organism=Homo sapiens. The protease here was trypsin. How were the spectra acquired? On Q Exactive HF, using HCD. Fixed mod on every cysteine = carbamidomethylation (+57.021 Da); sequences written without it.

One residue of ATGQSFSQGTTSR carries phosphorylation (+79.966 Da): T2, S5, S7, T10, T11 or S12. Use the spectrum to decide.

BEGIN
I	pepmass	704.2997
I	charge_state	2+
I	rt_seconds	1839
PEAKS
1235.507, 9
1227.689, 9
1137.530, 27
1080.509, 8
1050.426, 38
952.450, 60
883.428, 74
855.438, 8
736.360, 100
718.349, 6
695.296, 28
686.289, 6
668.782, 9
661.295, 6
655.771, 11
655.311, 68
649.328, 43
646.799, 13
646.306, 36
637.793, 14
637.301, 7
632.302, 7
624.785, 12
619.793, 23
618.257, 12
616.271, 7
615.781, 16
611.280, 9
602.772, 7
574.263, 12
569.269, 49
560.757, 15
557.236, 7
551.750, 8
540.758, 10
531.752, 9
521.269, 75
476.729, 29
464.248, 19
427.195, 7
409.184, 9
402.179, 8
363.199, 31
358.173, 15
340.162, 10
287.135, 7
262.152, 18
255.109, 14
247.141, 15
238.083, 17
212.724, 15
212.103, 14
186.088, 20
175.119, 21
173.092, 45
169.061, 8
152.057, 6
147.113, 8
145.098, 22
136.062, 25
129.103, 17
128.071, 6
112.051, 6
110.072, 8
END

Judged by y7 at 736.360 and y8 at 883.428, the fit is to S5 and not to S7. When tested against b2 at 173.092, b4 at 358.173 and y9 at 1050.426, the placement at S5 holds and the placement at T2 does not. The observation of y5 at 521.269, y7 at 736.360 and y8 at 883.428 is consistent with S5 and inconsistent with T10. ATGQS(+79.97)FSQGTTSR, with S5 as the site.

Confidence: 99%
Peak assignments: 145.098: a2, 173.092: b2, 175.119: y1, 186.088: int GQ, 212.103: b3-H2O, 262.152: y2, 287.135: int TGQ, 340.162: b4-H2O, 358.173: b4, 363.199: y3, 427.195: b5-H3PO4, 464.248: y4, 476.729: y9-H3PO4++, 521.269: y5, 540.758: y10-H3PO4++, 569.269: y11-H3PO4++, 574.263: b6-H3PO4, 618.257: y11++, 619.793: y12-H3PO4++, 632.302: y6-NH3, 649.328: y6, 655.311: precursor-H3PO4++, 661.295: b7-H3PO4, 668.782: y12++, 695.296: precursor-H2O++, 718.349: y7-H2O, 736.360: y7, 883.428: y8, 952.450: y9-H3PO4, 1050.426: y9, 1080.509: y10-H3PO4, 1137.530: y11-H3PO4, 1235.507: y11